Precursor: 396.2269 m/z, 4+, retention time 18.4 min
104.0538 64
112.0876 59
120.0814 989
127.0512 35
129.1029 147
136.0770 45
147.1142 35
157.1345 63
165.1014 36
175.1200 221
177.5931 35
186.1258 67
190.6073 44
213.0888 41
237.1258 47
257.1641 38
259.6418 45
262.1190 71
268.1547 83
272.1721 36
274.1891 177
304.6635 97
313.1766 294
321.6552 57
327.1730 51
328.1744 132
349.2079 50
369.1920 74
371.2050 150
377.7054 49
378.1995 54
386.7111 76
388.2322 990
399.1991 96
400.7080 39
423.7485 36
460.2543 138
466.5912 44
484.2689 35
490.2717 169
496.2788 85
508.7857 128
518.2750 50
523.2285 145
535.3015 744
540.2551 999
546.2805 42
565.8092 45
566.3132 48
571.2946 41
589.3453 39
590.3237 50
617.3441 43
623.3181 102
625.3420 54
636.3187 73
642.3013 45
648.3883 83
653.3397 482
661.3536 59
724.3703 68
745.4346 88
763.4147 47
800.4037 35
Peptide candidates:
- LAFRELKTYSTPR | firm, 99%
Modifications: none; Elemental formula: C72H116N20O20; Calculated mass: 1580.8675 Da; Matched intensity: 23%; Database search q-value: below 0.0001; Protein match: Glycine--tRNA ligase beta subunit (glyS, A0A8S0VYY1); Measured neutral mass: 1580.878 Da
Peak assignments:
- 120.0814: imm. F
- 175.1200: y1
- 490.2717: y12+++
- 460.2543: y4
- 623.3181: y5
- 724.3703: y6
- 157.1345: a2
- 112.0876: imm. R-NH3
- 136.0770: imm. Y
- 466.5912: y11+++
- 617.3441: b5
- 589.3453: a5
- 272.1721: y2
Apparently also in the isolation window: GNRPDLFNVR (3+, m/z 396.55): y2 274.1891, b3 328.1744, y3 388.2322, y4 535.3015, b5 540.2551, y5 648.3883, b6 653.3397, y6 763.4147

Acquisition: The specimen is from Acididesulfobacillus acetoxydans. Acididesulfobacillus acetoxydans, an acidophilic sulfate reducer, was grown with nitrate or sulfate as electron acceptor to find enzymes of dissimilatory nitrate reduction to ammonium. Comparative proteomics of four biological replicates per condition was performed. The sample: strain: DSM 29876; material: cells; medium: anoxic basal medium with glycerol and yeast extract; time: mid-exponential phase; treatment: sulfate as electron acceptor (20 mM sulfate). Proteins were digested with trypsin. Recorded with HCD fragmentation (instrument: Orbitrap Exploris 480).